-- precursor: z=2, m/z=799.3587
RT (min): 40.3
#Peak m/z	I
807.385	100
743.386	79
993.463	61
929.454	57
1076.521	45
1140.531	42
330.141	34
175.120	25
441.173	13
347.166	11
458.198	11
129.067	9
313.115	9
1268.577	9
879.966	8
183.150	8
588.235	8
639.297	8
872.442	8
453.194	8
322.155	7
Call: AGSNQFGEPASVMM(+15.99)R
Conf.: likely, 80%
Could also be: AGSNQFGEPASVM(+15.99)MR, unlikely, 15%
Too few site-determining ions to place the modification firmly.
Precursor neutral mass: 1596.703 Da
Ion assignments, assuming the first: y1 = 175.120; y2 = 322.155; y3 = 453.194; y5 = 639.297; y7 = 807.385; y9 = 993.463; y10 = 1140.531; y11 = 1268.577; b2 = 129.067; b4 = 330.141; b5 = 458.198; y7-CH4SO = 743.386; y9-CH4SO = 929.454; y10-CH4SO = 1076.521; b4-NH3 = 313.115; b5-NH3 = 441.173; b6-NH3 = 588.235

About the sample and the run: This sample is of Microbacterium sp. origin. Experimental condition: strain: HG3. The peptides come from proteins digested with trypsin. The instrument used was Q Exactive HF.